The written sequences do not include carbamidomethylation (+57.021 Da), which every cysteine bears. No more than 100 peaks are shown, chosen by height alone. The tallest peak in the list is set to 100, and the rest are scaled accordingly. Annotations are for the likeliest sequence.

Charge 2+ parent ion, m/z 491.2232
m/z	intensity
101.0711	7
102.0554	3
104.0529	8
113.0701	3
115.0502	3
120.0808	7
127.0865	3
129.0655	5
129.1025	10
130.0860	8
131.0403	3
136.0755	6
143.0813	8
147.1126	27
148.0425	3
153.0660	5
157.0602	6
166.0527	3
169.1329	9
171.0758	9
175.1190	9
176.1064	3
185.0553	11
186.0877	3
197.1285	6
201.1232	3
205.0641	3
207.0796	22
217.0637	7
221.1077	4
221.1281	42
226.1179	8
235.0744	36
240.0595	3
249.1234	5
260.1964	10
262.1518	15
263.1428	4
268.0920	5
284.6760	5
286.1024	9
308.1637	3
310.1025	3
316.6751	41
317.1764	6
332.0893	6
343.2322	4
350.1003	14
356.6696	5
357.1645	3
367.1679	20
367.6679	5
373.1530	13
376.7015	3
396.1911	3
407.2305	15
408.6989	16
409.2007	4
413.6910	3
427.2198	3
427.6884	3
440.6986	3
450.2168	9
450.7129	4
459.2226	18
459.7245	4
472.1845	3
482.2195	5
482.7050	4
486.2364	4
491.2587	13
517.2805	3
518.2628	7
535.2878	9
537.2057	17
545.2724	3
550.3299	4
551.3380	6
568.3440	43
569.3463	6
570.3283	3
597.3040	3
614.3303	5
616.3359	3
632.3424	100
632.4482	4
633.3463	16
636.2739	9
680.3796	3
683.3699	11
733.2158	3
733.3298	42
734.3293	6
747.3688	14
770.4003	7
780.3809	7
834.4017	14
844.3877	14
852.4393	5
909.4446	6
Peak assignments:
147.11 y1 +K
260.20 y2 +I
407.23 y3 +M(+15.99)
535.29 y4 +Q
632.34 y5 +P
316.68 y5²⁺
747.37 y6 +D
834.40 y7 +S
235.07 b2 +M(+15.99)S
350.10 b3 +D
129.10 y1-H2O
130.09 y1-NH3
343.23 y3-CH4SO
517.28 y4-H2O
518.26 y4-NH3
568.34 y5-CH4SO
284.68 y5-CH4SO²⁺
308.16 y5-NH3²⁺
683.37 y6-CH4SO
770.40 y7-CH4SO
408.70 y7-H2O²⁺
171.08 b2-CH4SO
217.06 b2-H2O
286.10 b3-CH4SO
332.09 b3-H2O
207.08 a2
459.22 parent-CH4SO²⁺
482.22 parent-H2O²⁺
482.71 parent-NH3²⁺
373.15 internal-PQM(+15.99)
486.24 internal-PQM(+15.99)I
101.07 imm Q
104.05 imm M
317.18 y5²⁺ 13C
409.20 y7-H2O²⁺ 13C
459.72 parent-CH4SO²⁺ 13C
569.35 y5-CH4SO 13C
633.35 y5 13C
Best match: M(+15.99)SDPQM(+15.99)IK (prob. 0.99)
Modifications: oxidation on M1 and oxidation on M6 | Molecular formula: C39H68N10O15S2 | Monoisotopic mass: 980.4307 Da | Mass error: +1.2 ppm | Matched intensity: 57% | Bonds covered: 7 of 7 | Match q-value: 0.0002 | Source protein: pyridoxal 5'-phosphate synthase (glutamine hydrolyzing) (AXG93_2590s1040, A0A176VQC0) | Organism: Marchantia polymorpha | Neutral mass: 980.432 Da

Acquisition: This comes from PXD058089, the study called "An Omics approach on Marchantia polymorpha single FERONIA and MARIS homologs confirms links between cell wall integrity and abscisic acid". The sample comes from Marchantia polymorpha. Experimental condition: run type: fraction series; material: thallus with rhizoids; pooled conditions: Tak-1, Tak-2, Mpfer-1, Mpmri-1; extract: strong cation exchange fractionation; fraction: SCX fraction 5. The sample was digested using trypsin. Acquisition: HCD on Q Exactive Plus.